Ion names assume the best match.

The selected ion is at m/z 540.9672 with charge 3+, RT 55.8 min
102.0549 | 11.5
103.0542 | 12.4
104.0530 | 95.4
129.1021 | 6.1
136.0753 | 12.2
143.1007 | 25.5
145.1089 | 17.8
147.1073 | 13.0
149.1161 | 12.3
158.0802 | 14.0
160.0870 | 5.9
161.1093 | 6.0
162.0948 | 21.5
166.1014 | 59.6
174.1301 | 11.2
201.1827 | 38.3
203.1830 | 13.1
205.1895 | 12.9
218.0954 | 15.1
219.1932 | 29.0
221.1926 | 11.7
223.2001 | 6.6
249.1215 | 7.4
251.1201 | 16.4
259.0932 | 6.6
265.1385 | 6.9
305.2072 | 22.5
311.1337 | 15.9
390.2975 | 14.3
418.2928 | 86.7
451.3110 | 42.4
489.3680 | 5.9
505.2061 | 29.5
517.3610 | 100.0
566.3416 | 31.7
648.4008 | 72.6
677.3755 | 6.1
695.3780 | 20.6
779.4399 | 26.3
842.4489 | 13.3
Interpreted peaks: Imm-E (102.0549), Imm-M (104.0530), a1 (390.2975), b1 (418.2928), y1 (451.3110), a2 (489.3680), b2 (517.3610), y2 (566.3416), b3 (648.4008), y3-H2O (677.3755), y3 (695.3780), b4 (779.4399), y4 (842.4489)
Possible sequences:
  (itraq8)-LVMMFEDK(itraq8) (99%)
Share of listed intensity explained: 54%; Backbone bonds with an ion: 7 of 7; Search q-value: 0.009; Neutral mass: 1619.880 Da

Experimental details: Enzyme: trypsin. Instrument: Q Exactive.